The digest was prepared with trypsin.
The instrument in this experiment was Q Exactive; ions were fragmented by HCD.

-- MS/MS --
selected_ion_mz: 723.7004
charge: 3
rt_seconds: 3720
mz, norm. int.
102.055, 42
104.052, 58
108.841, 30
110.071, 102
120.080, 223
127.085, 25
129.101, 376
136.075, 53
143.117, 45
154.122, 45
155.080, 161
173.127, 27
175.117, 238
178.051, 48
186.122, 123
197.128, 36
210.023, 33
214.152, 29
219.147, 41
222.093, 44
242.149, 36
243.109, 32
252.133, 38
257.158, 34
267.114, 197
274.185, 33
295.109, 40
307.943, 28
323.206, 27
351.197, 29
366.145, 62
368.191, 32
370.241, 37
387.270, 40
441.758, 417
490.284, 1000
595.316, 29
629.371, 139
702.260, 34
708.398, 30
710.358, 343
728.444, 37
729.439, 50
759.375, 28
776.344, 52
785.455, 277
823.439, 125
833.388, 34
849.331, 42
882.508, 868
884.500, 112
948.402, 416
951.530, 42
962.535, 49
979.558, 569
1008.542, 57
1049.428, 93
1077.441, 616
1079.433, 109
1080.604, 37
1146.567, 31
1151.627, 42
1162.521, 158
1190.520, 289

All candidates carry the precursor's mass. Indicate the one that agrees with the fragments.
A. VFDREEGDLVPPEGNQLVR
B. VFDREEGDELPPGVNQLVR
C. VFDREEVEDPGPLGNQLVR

Answer: B, VFDREEGDELPPGVNQLVR. The number of matched b and y ions is 7 for A, 14 for B and 5 for C.

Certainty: 99%
Fragment annotation:
m/z 102.055: E immonium
m/z 120.080: F immonium
m/z 127.085: internal PG-CO
m/z 155.080: internal PG
m/z 175.117: y1
m/z 214.152: internal QL-CO
m/z 219.147: a2
m/z 242.149: internal QL
m/z 243.109: internal NQ
m/z 252.133: internal PPG
m/z 257.158: y2-NH3
m/z 274.185: y2
m/z 351.197: internal PPGV
m/z 368.191: internal PGVN
m/z 370.241: y3-NH3
m/z 387.270: y3
m/z 441.758: y8++
m/z 490.284: y9++
m/z 629.371: y5
m/z 728.444: y6
m/z 776.344: b6
m/z 785.455: y7
m/z 882.508: y8
m/z 948.402: b8
m/z 962.535: y9-NH3
m/z 979.558: y9
m/z 1077.441: b9
m/z 1162.521: a10
m/z 1190.520: b10